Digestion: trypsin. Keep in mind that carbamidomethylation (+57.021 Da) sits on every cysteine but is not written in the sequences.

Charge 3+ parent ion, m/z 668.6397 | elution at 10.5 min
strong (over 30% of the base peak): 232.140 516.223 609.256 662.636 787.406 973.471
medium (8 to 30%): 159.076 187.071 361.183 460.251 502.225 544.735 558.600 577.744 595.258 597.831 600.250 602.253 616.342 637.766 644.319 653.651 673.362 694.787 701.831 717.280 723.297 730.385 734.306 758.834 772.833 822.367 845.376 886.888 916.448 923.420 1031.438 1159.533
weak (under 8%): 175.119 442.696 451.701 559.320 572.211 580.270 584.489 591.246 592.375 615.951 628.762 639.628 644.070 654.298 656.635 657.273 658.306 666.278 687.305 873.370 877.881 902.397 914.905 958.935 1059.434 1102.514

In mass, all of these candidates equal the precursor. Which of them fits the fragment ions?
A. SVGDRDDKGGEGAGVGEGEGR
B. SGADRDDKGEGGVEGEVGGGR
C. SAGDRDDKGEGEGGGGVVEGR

(C)
Matching the b and y ions to the spectrum gives 6 for A, 20 for B and 35 for C.

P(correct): 99%
Peak assignments: 159.076 -> b2; 175.119 -> y1; 187.071 -> int(GE); 232.140 -> y2; 361.183 -> y3; 442.696 -> b9-H2O++; 451.701 -> b9++; 460.251 -> y4; 516.223 -> b10++; 544.735 -> b11++; 559.320 -> y5; 580.270 -> y13++; 600.250 -> b12-H2O++; 602.253 -> b6; 609.256 -> b12++; 615.951 -> y19+++; 616.342 -> y6; 628.762 -> b13-H2O++; 637.766 -> b13++; 639.628 -> y20+++; 644.319 -> y14++; 657.273 -> b14-H2O++; 662.636 -> parent-H2O+++; 666.278 -> b14++; 673.362 -> y7; 694.787 -> b15++; 701.831 -> y15++; 717.280 -> b7; 723.297 -> b16++; 730.385 -> y8; 772.833 -> b17++; 787.406 -> y9; 822.367 -> b18++; 845.376 -> b8; 877.881 -> b19-H2O++; 886.888 -> b19++; 902.397 -> b9; 914.905 -> y19-NH3++; 916.448 -> y10; 923.420 -> y19++; 958.935 -> y20++; 973.471 -> y11; 1031.438 -> b10; 1102.514 -> y12; 1159.533 -> y13